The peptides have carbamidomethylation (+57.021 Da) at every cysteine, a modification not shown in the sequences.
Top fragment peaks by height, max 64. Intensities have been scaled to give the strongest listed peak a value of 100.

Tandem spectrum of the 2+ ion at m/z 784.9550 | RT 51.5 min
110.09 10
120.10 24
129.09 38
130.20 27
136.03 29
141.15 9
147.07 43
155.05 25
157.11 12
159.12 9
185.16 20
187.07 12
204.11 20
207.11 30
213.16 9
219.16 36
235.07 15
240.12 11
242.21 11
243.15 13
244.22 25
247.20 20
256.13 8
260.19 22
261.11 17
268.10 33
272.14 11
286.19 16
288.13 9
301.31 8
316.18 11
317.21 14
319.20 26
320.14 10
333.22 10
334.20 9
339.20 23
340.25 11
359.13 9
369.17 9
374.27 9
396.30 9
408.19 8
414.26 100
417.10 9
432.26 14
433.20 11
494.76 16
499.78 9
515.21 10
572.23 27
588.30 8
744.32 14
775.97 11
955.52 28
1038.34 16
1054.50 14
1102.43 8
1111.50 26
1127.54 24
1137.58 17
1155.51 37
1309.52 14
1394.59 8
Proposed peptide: IATLGDRVEVTPGLK
P(correct): 99%
Modifications: none
Chemical formula: C69H121N19O22
Theoretical neutral mass: 1567.8934 Da
Bonds covered: 9 of 14
Precursor neutral mass: 1567.895 Da
Residues whose order the peaks leave open: I1-A2, L4-D6, R7-E9
Assigned peaks: 147.07 -> y1 | 260.19 -> y2 | 317.21 -> y3 | 414.26 -> y4 | 515.21 -> y5 | 499.78 -> y9(2+) | 185.16 -> b2 | 286.19 -> b3 | 955.52 -> b9 | 1054.50 -> b10 | 1155.51 -> b11 | 129.09 -> y1-H2O | 242.21 -> y2-H2O | 243.15 -> y2-NH3 | 396.30 -> y4-H2O | 268.10 -> b3-H2O | 1137.58 -> b11-H2O | 157.11 -> a2 | 775.97 -> prec-H2O(2+)

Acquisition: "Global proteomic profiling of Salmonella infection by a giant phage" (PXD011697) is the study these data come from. In terms of species, the sample is from Salmonella phage SPN3US. Recorded for this sample: material: cells; medium: M9CA medium with glucose. The peptides come from proteins digested with trypsin. MS/MS acquired on Orbitrap Fusion Lumos. Expect fragment mass errors of up to 0.5 m/z.